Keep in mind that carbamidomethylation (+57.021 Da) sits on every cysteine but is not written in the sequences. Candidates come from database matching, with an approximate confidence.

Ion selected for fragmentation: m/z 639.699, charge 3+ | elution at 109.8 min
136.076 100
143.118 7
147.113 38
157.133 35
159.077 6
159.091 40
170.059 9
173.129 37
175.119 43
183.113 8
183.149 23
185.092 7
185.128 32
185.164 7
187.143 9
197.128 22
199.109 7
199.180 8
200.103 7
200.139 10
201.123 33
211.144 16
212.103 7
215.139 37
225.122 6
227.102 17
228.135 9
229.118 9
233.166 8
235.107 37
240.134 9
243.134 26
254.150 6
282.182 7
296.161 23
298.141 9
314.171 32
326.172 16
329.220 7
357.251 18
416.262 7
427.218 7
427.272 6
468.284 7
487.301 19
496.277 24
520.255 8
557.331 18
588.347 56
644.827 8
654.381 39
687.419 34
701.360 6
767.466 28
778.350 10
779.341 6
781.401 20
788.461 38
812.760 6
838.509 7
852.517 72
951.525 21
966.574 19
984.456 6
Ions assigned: 136.076 -> imm. Y, 175.119 -> y1, 211.144 -> b2-NH3, 326.172 -> internal PEV, 329.220 -> b3, 416.262 -> y3, 427.218 -> internal VTPE, 487.301 -> y4, 588.347 -> y5, 654.381 -> b6, 687.419 -> y6, 767.466 -> b7, 788.461 -> y7, 838.509 -> b8, 951.525 -> y8, 966.574 -> b9
Peptide candidates:
- KVTPEVIAQYTVTALQR (0.99)
Mods: none
Elemental formula: C86H145N23O26
Monoisotopic mass: 1916.0731 Da
Explained intensity: 36%
Taxon: Glycine max
Neutral mass: 1916.075 Da
Order taken from the database: K1-T3, P4-V6, L15-Q16

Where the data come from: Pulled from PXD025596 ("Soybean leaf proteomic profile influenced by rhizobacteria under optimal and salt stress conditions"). Taxon: Glycine max. The sample: material: leaf; setting: growth chamber, vermiculite; time: 28 days after planting. Proteolytic enzyme: trypsin. The mass spectrometer used for acquisition was Q Exactive HF.